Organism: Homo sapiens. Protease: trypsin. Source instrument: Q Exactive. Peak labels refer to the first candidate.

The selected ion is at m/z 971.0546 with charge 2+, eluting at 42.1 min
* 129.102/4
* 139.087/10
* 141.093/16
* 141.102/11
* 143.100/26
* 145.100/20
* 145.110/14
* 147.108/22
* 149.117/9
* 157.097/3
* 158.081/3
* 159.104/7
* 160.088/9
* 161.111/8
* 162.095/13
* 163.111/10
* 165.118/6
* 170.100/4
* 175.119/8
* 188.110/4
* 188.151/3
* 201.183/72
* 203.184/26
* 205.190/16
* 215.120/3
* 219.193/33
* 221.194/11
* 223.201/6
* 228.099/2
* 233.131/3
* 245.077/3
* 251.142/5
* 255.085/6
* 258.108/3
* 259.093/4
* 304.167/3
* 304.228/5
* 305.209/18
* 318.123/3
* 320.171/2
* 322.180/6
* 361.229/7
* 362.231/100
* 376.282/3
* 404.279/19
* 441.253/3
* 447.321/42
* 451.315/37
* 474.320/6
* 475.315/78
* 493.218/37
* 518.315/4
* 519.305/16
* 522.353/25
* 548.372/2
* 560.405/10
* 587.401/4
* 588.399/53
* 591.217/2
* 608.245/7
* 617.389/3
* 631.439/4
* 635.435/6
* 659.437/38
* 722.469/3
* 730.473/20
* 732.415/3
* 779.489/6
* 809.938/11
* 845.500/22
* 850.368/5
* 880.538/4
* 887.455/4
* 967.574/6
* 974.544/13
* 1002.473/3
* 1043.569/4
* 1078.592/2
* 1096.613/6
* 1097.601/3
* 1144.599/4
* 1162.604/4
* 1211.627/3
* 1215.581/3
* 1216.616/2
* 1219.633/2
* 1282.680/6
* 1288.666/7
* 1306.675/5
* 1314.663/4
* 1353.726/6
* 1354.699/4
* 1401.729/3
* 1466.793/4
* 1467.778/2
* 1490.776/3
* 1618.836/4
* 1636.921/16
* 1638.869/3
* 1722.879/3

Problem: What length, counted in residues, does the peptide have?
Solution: The peptide is 14 residues long.

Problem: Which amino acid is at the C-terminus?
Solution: Lysine, K.

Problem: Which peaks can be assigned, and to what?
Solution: 451.315 y1 +K[iTRAQ8plex] | 522.353 y2 +A | 635.435 y3 +I | 722.469 y4 +S | 779.489 y5 +G | 880.538 y6 +T | 967.574 y7 +S | 1096.613 y8 +E | 1211.627 y9 +D | 1282.680 y10 +A | 1353.726 y11 +A | 1466.793 y12 +L | 362.231 b1 +[iTRAQ8plex]-G | 475.315 b2 +I | 588.399 b3 +L | 659.437 b4 +A | 730.473 b5 +A | 845.500 b6 +D | 974.544 b7 +E | 1219.633 b10 +STG | 1306.675 b11 +S | 1490.776 b13 +IA | 1078.592 y8-H2O | 1043.569 b8-H2O | 1144.599 b9-H2O | 1288.666 b11-H2O | 1401.729 b12-H2O | 447.321 a2 | 560.405 a3 | 631.439 a4 | 245.077 int DE | 258.108 int AAD | 305.209 whole tag

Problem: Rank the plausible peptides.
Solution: [iTRAQ8plex]-GILAADESTGSIAK[iTRAQ8plex]
Confidence in the match: 99%

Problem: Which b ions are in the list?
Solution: b1, b2, b3, b4, b5, b6, b7, b10, b11 and b13.

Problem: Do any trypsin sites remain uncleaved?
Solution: No, none.

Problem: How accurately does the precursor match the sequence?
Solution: The calculated value is m/z 971.0593, and the resulting error is -4.8 ppm.

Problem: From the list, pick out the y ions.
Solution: y1, y2, y3, y4, y5, y6, y7, y8, y9, y10, y11 and y12.